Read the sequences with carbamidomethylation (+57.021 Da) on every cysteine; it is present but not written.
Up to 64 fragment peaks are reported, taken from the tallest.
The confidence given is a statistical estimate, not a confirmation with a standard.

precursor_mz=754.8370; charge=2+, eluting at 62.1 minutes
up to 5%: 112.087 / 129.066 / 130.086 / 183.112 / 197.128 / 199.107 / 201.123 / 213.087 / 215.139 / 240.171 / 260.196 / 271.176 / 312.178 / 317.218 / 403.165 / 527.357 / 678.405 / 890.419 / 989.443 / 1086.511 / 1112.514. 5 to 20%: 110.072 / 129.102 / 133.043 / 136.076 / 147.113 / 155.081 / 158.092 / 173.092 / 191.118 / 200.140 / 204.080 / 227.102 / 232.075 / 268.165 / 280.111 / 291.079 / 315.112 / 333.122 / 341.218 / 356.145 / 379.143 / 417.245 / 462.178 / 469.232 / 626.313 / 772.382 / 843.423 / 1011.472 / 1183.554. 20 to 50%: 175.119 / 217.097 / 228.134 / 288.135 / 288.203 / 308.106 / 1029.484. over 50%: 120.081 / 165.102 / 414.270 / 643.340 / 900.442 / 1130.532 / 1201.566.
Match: FCATEGAEPEEIR
Est. probability: 99%
Also possible: none
Share of listed intensity explained: 67%
Precursor neutral mass: 1507.659 Da
Peak assignments: y1 = 175.119, y2 = 288.203, y3 = 417.245, y5 = 643.340, y6 = 772.382, y7 = 843.423, y8 = 900.442, y9 = 1029.484, y10 = 1130.532, y11 = 1201.566, b2 = 308.106, b3 = 379.143, y1-NH3 = 158.092, y2-NH3 = 271.176, y5-NH3 = 626.313, y9-H2O = 1011.472, y10-H2O = 1112.514, y11-H2O = 1183.554, b4-H2O = 462.178, a2 = 280.111, GA internal = 129.066, AT-H2O internal = 155.081, AT internal = 173.092, EP-CO internal = 199.107, CA-CO internal = 204.080, EP internal = 227.102, CA internal = 232.075, CAT-H2O internal = 315.112, CAT internal = 333.122, EPE internal = 356.145, PEEI internal = 469.232, immonium R-NH3 = 112.087, immonium F = 120.081, immonium C(cam) = 133.043

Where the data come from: The sample material stems from Schistosoma mansoni. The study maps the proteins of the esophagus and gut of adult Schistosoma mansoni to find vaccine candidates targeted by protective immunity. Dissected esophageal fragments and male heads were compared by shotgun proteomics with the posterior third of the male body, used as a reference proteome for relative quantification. Enzyme: trypsin.